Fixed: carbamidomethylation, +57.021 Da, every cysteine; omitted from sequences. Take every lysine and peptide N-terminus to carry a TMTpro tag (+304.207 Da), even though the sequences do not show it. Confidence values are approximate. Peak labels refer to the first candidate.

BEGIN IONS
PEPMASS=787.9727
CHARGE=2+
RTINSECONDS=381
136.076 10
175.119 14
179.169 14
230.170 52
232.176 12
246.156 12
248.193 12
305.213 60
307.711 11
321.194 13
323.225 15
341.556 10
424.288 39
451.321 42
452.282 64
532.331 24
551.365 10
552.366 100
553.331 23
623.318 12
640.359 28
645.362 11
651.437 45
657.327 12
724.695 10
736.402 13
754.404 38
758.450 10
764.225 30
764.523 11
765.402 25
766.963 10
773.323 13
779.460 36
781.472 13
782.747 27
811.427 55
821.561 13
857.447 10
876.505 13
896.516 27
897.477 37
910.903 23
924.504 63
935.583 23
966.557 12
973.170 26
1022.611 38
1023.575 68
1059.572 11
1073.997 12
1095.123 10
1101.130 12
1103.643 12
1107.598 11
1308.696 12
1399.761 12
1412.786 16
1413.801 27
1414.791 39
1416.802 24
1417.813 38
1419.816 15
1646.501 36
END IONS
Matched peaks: {"cleaved tag": 305.21, "a1+": 424.29, "y1+": 451.32, "b1+": 452.28, "y2+": 552.37, "b2+": 553.33, "b3+": 640.36, "y3+": 651.44, "b4-H2O+": 736.40, "b4+": 754.40, "y4+": 764.52, "parent-NH3++": 779.46, "b5+": 811.43, "a6+": 896.52, "b6+": 924.50, "y6+": 935.58, "y7+": 1022.61, "b7+": 1023.58, "b8-NH3+": 1107.60}
Top candidate: FTSNGLVTK
Reliability: 99%
Modified residues: only the fixed ones
Calculated monoisotopic mass: 1573.9325 Da
Precursor mass error: -1.0 ppm
Backbone bonds with an ion: 8 of 8
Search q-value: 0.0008
Organism: Homo sapiens
Residues the ladder does not order: none

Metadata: Sample: Homo sapiens. Experimental condition: run type: fraction series; material: spinal cord tissue; extract: high-pH reversed-phase peptide fraction; fraction: 23. Enzymatic digestion was performed using trypsin. For these measurements the instrument was Orbitrap Astral and fragmentation was done by HCD.